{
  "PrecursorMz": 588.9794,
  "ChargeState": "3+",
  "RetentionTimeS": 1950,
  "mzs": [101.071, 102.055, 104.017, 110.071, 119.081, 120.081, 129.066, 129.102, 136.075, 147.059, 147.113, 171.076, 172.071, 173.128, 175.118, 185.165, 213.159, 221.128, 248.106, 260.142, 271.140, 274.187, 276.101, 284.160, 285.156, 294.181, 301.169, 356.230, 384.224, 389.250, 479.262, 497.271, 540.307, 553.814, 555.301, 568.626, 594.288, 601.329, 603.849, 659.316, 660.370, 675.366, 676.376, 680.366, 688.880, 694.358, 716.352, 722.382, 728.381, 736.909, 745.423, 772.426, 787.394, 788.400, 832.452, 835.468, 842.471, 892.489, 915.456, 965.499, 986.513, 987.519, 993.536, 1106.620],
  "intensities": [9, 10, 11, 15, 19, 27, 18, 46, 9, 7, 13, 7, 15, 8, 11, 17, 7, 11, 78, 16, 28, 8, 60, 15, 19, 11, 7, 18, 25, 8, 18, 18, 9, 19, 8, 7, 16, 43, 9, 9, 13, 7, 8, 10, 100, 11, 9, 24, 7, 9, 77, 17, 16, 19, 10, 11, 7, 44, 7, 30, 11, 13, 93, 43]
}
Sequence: TC[+71.0371]IGNVITGIKDGQFK, probability 90%
Modifications: propionamide on C2
Molecular formula: C77H129N21O24S
Theoretical neutral mass: 1763.9240 Da
Precursor error: -4.3 ppm
Cleavages seen: 13 of 15
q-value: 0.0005
Organism: Akkermansia muciniphila
Neutral mass: 1763.916 Da
Order taken from the database: N5-V6, G13-Q14
Ion assignments:
101.07: imm(Q)
120.08: imm(F)
129.10: y1-18
147.11: y1
172.07: internal-GN
185.17: internal-VI-28
213.16: internal-VI
248.11: a2
271.14: internal-GNV
276.10: b2
285.16: internal-IGN
294.18: y2
384.22: internal-IGNV
479.26: y4
497.27: y9(2+)
553.81: y10(2+)
555.30: y15(3+)
594.29: y5
659.32: b6
660.37: y12(2+)
680.37: y13-17(2+)
688.88: y13(2+)
722.38: y6
736.91: y14-17(2+)
745.42: y14(2+)
832.45: y15(2+)
835.47: y7
892.49: y8
993.54: y9
1106.62: y10

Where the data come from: Sample source (organism): Akkermansia muciniphila ATCC BAA-835. The protease used was trypsin. For these measurements the instrument was Orbitrap Exploris 480 and fragmentation was done by HCD.